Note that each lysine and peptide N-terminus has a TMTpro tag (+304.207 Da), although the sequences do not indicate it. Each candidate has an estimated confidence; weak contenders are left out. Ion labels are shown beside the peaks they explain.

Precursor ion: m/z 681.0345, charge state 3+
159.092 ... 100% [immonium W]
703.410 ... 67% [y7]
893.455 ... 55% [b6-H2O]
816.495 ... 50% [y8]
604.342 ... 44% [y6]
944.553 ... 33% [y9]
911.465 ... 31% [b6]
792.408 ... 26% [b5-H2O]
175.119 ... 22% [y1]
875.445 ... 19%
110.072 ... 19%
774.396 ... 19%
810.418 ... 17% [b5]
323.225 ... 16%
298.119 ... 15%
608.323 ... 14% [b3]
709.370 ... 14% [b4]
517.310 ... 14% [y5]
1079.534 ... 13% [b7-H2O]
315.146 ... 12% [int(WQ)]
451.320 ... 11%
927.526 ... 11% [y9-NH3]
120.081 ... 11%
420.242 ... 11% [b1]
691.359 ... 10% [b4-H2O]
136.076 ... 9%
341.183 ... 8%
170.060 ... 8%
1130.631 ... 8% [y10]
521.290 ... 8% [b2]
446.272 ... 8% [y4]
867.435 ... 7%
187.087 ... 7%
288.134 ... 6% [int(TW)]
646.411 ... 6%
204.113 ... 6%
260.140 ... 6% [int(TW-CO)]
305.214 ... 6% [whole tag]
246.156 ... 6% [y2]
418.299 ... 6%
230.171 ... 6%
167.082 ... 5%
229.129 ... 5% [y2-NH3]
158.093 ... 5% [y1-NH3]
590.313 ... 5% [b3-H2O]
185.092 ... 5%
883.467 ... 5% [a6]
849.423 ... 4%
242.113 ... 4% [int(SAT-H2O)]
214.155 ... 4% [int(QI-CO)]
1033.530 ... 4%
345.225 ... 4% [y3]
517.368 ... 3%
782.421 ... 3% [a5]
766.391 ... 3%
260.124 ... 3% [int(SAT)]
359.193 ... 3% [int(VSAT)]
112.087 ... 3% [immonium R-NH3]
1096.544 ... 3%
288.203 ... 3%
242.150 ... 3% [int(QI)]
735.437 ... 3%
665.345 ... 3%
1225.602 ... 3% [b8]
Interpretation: DTSTTTWQIVSATVAR (99%)
Elemental formula: C82[13C]7H146N22[15N]2O30
Precursor error: +0.2 ppm
Share of listed intensity explained: 75%
From protein: Titin (TTN, Q8WZ42)
Organism: Homo sapiens
Precursor neutral mass: 2040.082 Da
Stretches of unproven order: none

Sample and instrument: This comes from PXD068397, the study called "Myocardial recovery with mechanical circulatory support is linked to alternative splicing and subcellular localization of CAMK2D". The sample is from Homo sapiens. Heart tissue reduced/alkylated (TCEP, chloroacetamide), SP3 Lys-C/trypsin digestion, TiO2 then Fe-NTA phosphopeptide enrichment, TMTpro labelling, high-pH reversed-phase fractionation into 12 fractions, nanoLC C18 on Q Exactive HF-X, DDA top15 HCD. Enzymatic digestion was performed using trypsin. The instrument in this experiment was Q Exactive HF-X. These are deconvoluted peaks, so an ion of higher charge, the precursor included, can appear at its 1+ m/z.